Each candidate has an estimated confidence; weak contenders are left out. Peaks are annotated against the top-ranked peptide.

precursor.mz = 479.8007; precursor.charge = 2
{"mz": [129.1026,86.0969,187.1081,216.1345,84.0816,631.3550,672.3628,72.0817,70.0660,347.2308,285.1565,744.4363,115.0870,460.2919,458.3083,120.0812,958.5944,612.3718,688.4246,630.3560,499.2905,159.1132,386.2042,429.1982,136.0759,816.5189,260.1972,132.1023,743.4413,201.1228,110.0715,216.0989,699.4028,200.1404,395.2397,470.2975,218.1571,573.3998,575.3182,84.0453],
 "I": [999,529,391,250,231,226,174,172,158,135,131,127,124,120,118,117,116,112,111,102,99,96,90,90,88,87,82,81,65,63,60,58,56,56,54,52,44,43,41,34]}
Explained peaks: y1 (132.1023), y2 (260.1972), y3 (347.2308), y5 (573.3998), y6 (688.4246), y7 (816.5189), b4 (386.2042), b5 (499.2905), b6 (612.3718), b7 (699.4028), a2 (115.0870), prec (958.5944), internal KDLI (470.2975), Imm-K-NH3 (84.0816), Imm-L/I (86.0969)
Peptide: AAKDLISKL
How sure: confident
Elemental formula: C43H79N11O13; Protein match: MAP kinase-interacting serine/threonine-protein kinase 2 (MKNK2, Q9HBH9); Location: 340-348; Species: Homo sapiens; Precursor neutral mass: 957.587 Da; Stretches of unproven order: none

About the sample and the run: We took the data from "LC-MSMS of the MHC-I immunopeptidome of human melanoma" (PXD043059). The sample derives from Homo sapiens. Recorded for this sample: extract: MHC class I immunoprecipitated peptides. Protease digestion: not performed. Run on orbitrap.